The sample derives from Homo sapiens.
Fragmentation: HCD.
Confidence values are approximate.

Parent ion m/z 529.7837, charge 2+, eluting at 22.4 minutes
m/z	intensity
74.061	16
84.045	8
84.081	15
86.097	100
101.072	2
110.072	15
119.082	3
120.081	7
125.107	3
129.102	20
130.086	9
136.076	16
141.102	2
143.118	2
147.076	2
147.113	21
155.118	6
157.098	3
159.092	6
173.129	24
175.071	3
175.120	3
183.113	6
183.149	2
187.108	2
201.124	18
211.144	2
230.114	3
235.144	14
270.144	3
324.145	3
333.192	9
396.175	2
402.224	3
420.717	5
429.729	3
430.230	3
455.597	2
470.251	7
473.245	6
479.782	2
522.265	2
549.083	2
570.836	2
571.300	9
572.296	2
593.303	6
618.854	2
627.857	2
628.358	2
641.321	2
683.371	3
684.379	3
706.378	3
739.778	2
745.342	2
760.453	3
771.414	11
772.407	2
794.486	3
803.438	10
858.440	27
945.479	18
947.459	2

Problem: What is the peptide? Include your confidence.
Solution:
  LSSSLTHWK	high, 99%

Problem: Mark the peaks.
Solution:
  147.113 y1
  333.192 y2
  470.251 y3
  571.300 y4
  684.379 y5
  771.414 y6
  858.440 y7
  429.729 y7++
  945.479 y8
  473.245 y8++
  201.124 b2
  129.102 y1-H2O
  130.086 y1-NH3
  420.717 y7-H2O++
  183.113 b2-H2O
  270.144 b3-H2O
  173.129 a2
  147.076 internal SS-CO
  175.071 internal SS
  324.145 internal HW
  74.061 imm(T)
  84.081 imm(K-NH3)
  86.097 imm(L/I)
  110.072 imm(H)
  159.092 imm(W)

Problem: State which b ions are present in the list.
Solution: b2.